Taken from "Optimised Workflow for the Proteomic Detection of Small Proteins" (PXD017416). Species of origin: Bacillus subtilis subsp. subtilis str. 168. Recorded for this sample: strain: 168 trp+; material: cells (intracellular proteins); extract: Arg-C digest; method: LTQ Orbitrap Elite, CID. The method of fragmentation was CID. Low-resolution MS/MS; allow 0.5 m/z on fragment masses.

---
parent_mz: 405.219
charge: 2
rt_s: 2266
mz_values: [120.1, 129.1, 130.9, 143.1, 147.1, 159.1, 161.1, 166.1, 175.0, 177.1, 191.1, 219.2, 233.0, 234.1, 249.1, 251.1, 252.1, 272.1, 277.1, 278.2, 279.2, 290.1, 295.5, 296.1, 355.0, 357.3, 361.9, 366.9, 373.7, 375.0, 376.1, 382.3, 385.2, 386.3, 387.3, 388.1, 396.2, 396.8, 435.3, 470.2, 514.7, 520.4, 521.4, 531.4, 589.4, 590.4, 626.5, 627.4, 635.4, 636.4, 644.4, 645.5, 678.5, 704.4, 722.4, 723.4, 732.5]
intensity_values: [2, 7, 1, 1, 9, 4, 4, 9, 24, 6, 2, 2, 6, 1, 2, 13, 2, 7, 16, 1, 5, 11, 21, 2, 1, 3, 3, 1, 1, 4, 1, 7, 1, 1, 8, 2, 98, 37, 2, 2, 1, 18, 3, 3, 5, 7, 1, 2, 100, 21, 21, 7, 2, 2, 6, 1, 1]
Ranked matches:
1) SSDLKLF (good, 90%)
Modifications: none | Formula: C37H60N8O12 | Theoretical neutral mass: 808.4331 Da | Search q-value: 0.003 | Protein match: Glutamate-1-semialdehyde 2,1-aminomutase (hemL, P30949) | Protein positions: 374-380 | Organism: Bacillus subtilis
Fragment assignments:
y1: 166.1
y2: 279.2
y4: 520.4
y5: 635.4
y6: 722.4
b2: 175.0
b3: 290.1
b5: 531.4
b6: 644.4
y6-18: 704.4
b3-18: 272.1
a2: 147.1
p-18^2: 396.2
F immonium: 120.1
y4 13C: 521.4
y5 13C: 636.4
b6 13C: 645.5
y6 13C: 723.4